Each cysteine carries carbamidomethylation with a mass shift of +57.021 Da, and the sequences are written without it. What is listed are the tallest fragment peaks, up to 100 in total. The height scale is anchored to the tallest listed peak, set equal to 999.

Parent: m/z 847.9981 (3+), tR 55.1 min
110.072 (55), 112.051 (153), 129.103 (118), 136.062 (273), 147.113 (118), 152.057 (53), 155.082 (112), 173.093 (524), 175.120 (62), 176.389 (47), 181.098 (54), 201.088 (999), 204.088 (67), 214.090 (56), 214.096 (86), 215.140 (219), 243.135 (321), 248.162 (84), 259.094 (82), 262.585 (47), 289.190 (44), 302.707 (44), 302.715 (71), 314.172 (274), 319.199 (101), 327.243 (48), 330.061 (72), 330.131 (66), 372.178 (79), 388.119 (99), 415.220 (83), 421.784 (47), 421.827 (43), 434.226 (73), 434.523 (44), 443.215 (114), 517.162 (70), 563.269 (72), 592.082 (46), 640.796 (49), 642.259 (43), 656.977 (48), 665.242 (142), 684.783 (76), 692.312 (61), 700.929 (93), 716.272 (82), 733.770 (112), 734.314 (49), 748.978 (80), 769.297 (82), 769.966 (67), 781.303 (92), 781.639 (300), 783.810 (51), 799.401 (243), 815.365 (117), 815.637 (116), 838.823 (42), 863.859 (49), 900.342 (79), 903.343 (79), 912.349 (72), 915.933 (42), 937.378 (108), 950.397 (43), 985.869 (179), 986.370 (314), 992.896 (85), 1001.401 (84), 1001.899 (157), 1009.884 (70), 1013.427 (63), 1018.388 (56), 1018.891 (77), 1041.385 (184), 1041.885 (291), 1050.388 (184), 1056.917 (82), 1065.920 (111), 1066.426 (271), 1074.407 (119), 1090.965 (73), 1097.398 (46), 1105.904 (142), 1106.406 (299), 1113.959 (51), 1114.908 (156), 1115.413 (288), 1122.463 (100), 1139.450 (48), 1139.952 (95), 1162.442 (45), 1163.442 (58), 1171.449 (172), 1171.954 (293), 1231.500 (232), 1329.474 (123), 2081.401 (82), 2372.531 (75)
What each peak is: 147.113 = y1; 248.162 = y2; 319.199 = y3; 434.226 = y4; 563.269 = y5; 692.312 = y6; 950.397 = y8; 1329.474 = y11; 665.242 = y11^2+; 733.770 = y12^2+; 912.349 = y15^2+; 985.869 = y16^2+; 1050.388 = y17^2+; 1114.908 = y18^2+; 1171.449 = y19^2+; 781.303 = y19^3+; 201.088 = b2; 314.172 = b3; 443.215 = b4; 129.103 = y1-H2O; 1231.500 = y11-H3PO4; 684.783 = y12-H3PO4^2+; 734.314 = y13-H3PO4^2+; 838.823 = y14-H2O^2+; 903.343 = y15-H2O^2+; 1001.401 = y17-H3PO4^2+; 1018.388 = y17-CH4SO^2+; 1041.385 = y17-H2O^2+; 1041.885 = y17-NH3^2+; 1065.920 = y18-H3PO4^2+; 1105.904 = y18-H2O^2+; 1106.406 = y18-NH3^2+; 1122.463 = y19-H3PO4^2+; 1139.450 = y19-CH4SO^2+; 1162.442 = y19-H2O^2+; 173.093 = a2; 415.220 = a4; 215.140 = internal EL-CO; 243.135 = internal EL; 259.094 = internal EE; 372.178 = internal ELE; 110.072 = immonium H; 986.370 = y16^2+ 13C; 1001.899 = y17-H3PO4^2+ 13C; 1018.891 = y17-CH4SO^2+ 13C; 1066.426 = y18-H3PO4^2+ 13C; 1115.413 = y18^2+ 13C; 1139.952 = y19-CH4SO^2+ 13C; 1171.954 = y19^2+ 13C
Proposed sequence: AELEEM[Oxidation]EEVHPS[Phospho]DEEEEDATK
Estimated confidence: firm
Mods: oxidation on M6 and phosphorylation on S12
Calculated mass: 2540.9626 Da
Mass error: +3.9 ppm
Explained intensity: 66%
Cleavages seen: 14 of 20
Protein match: Microtubule-associated protein 1A (MAP1A, P78559)
Protein's organism: Homo sapiens
Neutral mass: 2540.972 Da
Residues whose order the peaks leave open: A1-E2, E7-V9, P11-D13

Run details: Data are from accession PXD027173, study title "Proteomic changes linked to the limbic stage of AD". Organism: Homo sapiens. Conditions of this sample: material: brain tissue, perirhinal cortex; clinical group: Alzheimer's disease (Braak stage III-IV); extract: Fe(III)-IMAC phosphopeptide enrichment. Proteins were subjected to digestion with trypsin. The mass spectrometer used was Q Exactive HF, with HCD as the fragmentation method.